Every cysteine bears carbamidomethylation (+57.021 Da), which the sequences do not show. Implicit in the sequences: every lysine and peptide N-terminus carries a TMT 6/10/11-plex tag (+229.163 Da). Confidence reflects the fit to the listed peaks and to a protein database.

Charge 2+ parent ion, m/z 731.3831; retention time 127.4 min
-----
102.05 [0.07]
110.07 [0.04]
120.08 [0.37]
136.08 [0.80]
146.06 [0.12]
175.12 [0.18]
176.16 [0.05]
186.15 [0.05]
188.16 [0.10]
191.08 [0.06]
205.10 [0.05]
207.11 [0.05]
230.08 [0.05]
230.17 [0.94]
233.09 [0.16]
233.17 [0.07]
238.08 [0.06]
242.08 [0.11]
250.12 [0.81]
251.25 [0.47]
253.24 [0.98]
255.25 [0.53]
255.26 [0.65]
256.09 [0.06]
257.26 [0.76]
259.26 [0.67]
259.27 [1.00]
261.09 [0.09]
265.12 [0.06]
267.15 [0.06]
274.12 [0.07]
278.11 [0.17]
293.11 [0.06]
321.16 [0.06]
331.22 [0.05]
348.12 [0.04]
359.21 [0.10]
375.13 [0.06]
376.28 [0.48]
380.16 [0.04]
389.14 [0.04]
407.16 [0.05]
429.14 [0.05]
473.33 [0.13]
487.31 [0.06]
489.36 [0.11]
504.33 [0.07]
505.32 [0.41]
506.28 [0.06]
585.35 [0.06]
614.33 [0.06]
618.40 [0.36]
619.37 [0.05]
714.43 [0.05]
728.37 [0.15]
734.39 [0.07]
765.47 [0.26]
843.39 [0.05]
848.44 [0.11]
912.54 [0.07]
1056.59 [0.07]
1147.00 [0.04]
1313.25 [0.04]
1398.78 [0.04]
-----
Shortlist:
1. EFIN(deam)NYLYR (0.75)
2. another sequence or form (0.25)
Measured neutral mass: 1460.752 Da
Peak annotations:
-----
102.05 [0.07] [immonium E]
110.07 [0.04] [n/a]
120.08 [0.37] [immonium F]
136.08 [0.80] [immonium Y]
146.06 [0.12] [n/a]
175.12 [0.18] [y1]
176.16 [0.05] [n/a]
186.15 [0.05] [n/a]
188.16 [0.10] [n/a]
191.08 [0.06] [n/a]
205.10 [0.05] [n/a]
207.11 [0.05] [n/a]
230.08 [0.05] [n/a]
230.17 [0.94] [tag ion]
233.09 [0.16] [n/a]
233.17 [0.07] [n/a]
238.08 [0.06] [n/a]
242.08 [0.11] [n/a]
250.12 [0.81] [n/a]
251.25 [0.47] [n/a]
253.24 [0.98] [n/a]
255.25 [0.53] [n/a]
255.26 [0.65] [n/a]
256.09 [0.06] [n/a]
257.26 [0.76] [n/a]
259.26 [0.67] [n/a]
259.27 [1.00] [n/a]
261.09 [0.09] [n/a]
265.12 [0.06] [n/a]
267.15 [0.06] [n/a]
274.12 [0.07] [n/a]
278.11 [0.17] [n/a]
293.11 [0.06] [n/a]
321.16 [0.06] [y2-NH3]
331.22 [0.05] [a1]
348.12 [0.04] [n/a]
359.21 [0.10] [b1]
375.13 [0.06] [n/a]
376.28 [0.48] [n/a]
380.16 [0.04] [n/a]
389.14 [0.04] [n/a]
407.16 [0.05] [n/a]
429.14 [0.05] [n/a]
473.33 [0.13] [n/a]
487.31 [0.06] [n/a]
489.36 [0.11] [n/a]
504.33 [0.07] [n/a]
505.32 [0.41] [n/a]
506.28 [0.06] [b2]
585.35 [0.06] [n/a]
614.33 [0.06] [y4]
618.40 [0.36] [n/a]
619.37 [0.05] [b3]
714.43 [0.05] [n/a]
728.37 [0.15] [y5]
734.39 [0.07] [b4]
765.47 [0.26] [n/a]
843.39 [0.05] [y6]
848.44 [0.11] [b5]
912.54 [0.07] [n/a]
1056.59 [0.07] [n/a]
1147.00 [0.04] [n/a]
1313.25 [0.04] [n/a]
1398.78 [0.04] [n/a]
-----

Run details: The sample derives from Mytilus galloprovincialis. The sample: material: oocytes; multiplexed conditions: seawater control, DMSO 1.5 M, ethylene glycol 1.5 M, each cryoprotectant with flash freezing or monitored slow freezing; fraction: 3. Peptides were generated by digestion with trypsin. Which instrument? LTQ Orbitrap Elite.